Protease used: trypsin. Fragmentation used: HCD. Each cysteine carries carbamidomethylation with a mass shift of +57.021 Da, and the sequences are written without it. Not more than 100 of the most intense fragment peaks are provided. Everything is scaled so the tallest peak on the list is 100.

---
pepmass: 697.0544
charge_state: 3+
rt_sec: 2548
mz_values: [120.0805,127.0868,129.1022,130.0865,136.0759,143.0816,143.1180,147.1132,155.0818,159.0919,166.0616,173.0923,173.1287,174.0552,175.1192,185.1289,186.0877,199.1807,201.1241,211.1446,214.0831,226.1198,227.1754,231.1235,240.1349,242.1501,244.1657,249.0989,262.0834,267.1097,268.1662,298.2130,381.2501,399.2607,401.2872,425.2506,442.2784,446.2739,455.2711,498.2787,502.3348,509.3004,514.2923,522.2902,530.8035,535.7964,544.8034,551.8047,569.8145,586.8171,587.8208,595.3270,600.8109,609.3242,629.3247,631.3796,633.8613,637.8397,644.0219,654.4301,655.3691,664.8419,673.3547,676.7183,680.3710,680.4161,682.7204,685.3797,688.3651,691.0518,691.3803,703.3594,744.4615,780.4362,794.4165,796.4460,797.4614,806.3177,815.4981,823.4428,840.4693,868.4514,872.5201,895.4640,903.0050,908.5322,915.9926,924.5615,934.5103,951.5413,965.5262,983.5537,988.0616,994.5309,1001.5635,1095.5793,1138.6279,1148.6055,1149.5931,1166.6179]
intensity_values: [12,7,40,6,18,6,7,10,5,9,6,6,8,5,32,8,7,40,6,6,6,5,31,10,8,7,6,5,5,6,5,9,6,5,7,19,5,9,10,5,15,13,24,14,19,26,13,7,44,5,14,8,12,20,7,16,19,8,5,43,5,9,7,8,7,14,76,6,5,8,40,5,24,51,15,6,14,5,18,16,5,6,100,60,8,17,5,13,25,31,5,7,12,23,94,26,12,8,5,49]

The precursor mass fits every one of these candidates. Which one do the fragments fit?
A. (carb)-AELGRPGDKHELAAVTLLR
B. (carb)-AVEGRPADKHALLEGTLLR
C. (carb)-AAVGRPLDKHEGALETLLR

C fits best. Ion types: b and y; matched: 5 for A, 5 for B and 25 for C.

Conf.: 0.99
Interpreted peaks:
  175.1192 y(1)
  185.1289 internal-AL
  186.0877 b(2)
  199.1807 internal-LL-CO
  211.1446 internal-PL
  227.1754 internal-LL
  242.1501 internal-GAL
  249.0989 internal-HE-H2O
  267.1097 internal-HE
  401.2872 y(3)
  498.2787 b(5)
  502.3348 y(4)
  535.7964 b(10)-H2O^2+
  544.8034 b(10)^2+
  569.8145 y(10)^2+
  595.3270 b(6)
  600.8109 b(11)-NH3^2+
  609.3242 b(11)^2+
  629.3247 b(12)-NH3^2+
  631.3796 y(5)
  633.8613 y(11)^2+
  637.8397 b(12)^2+
  664.8419 b(13)-NH3^2+
  673.3547 b(13)^2+
  691.0518 prec-H2O^3+
  691.3803 y(12)^2+
  744.4615 y(6)
  794.4165 b(15)^2+
  796.4460 y(14)^2+
  815.4981 y(7)
  823.4428 b(8)
  872.5201 y(8)
  903.0050 y(16)^2+
  934.5103 b(9)-NH3
  951.5413 b(9)
  983.5537 y(9)-H2O
  988.0616 y(18)^2+
  1001.5635 y(9)
  1138.6279 y(10)